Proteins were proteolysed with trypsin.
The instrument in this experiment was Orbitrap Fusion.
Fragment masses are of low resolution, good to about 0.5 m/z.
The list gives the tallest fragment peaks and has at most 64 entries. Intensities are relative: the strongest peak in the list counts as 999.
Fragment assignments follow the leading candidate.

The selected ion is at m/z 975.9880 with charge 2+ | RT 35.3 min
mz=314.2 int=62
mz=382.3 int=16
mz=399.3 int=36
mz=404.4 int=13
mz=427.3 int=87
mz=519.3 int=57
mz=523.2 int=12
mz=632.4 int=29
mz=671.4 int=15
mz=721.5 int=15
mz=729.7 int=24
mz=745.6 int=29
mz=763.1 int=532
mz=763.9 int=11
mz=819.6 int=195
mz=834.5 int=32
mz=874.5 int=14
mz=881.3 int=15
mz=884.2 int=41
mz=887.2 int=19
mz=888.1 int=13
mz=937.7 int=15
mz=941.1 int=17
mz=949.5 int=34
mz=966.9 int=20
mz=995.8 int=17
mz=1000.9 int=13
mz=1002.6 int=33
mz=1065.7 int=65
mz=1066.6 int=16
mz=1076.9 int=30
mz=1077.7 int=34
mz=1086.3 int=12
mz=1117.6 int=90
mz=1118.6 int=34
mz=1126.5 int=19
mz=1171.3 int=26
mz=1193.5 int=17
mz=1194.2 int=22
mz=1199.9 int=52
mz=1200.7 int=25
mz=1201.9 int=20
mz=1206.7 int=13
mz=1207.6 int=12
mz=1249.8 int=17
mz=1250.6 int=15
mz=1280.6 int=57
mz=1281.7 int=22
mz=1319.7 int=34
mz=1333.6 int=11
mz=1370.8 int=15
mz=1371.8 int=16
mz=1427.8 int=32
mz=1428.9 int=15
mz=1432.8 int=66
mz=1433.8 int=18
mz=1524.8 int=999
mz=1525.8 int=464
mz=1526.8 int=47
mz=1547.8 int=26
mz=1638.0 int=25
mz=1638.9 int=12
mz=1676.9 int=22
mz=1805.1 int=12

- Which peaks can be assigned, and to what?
  y5 519.3; y6 632.4; y7 745.6; y9 1002.6; y10 1117.6; y11 1280.6; y12 1427.8; y13 1524.8; y13++ 763.1; y14 1638.0; y14++ 819.6; y15++ 884.2; b3 314.2; b4 427.3; b6 671.4; b7 834.5; b8 949.5; b9 1077.7; b10 1206.7; b11 1319.7; b12 1432.8; b13 1547.8; b14 1676.9; a4 399.3; y10 isotope 1118.6; b10 isotope 1207.6; y11 isotope 1281.7; y12 isotope 1428.9; b12 isotope 1433.8; y13 isotope 1525.8; y14 isotope 1638.9

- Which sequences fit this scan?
  ALEIPFYDQELIDEGAK, probability 99%

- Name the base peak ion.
  Peak at m/z 1524.8, assigned y13: the last 13 residues (PFYDQELIDEGAK), charge 1+.

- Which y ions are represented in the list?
  y5, y6, y7, y9, y10, y11, y12, y13, y14 and y15.

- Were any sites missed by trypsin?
  It has none.